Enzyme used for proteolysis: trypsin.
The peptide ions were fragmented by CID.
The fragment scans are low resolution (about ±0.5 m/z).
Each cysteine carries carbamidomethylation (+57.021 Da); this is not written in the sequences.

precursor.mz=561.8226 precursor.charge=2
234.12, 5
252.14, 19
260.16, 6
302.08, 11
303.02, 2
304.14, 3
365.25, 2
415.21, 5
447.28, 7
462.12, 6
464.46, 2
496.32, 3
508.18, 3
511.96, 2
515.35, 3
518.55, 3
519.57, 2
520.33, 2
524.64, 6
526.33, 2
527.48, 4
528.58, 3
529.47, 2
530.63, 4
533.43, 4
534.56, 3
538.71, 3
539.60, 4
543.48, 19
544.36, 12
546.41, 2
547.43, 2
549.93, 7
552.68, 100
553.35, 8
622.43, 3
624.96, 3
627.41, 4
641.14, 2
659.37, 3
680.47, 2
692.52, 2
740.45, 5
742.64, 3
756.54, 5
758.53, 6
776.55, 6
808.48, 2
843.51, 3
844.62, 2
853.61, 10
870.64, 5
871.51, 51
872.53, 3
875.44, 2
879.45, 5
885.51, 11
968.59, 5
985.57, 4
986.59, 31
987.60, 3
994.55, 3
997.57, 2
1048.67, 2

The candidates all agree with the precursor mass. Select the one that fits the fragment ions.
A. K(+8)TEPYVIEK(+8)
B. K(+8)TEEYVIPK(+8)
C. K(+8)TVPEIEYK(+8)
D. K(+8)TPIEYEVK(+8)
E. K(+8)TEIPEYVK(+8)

K(+8)TEEYVIPK(+8) (B).

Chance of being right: 0.99
Peaks accounted for: 252.14 (y2), 365.25 (y3), 464.46 (y4), 496.32 (b4), 552.68 (p-H2O++), 627.41 (y5), 659.37 (b5), 740.45 (b6-H2O), 756.54 (y6), 758.53 (b6), 843.51 (a7), 853.61 (b7-H2O), 871.51 (b7), 872.53 (b7 13C), 885.51 (y7), 986.59 (y8), 987.60 (y8 13C)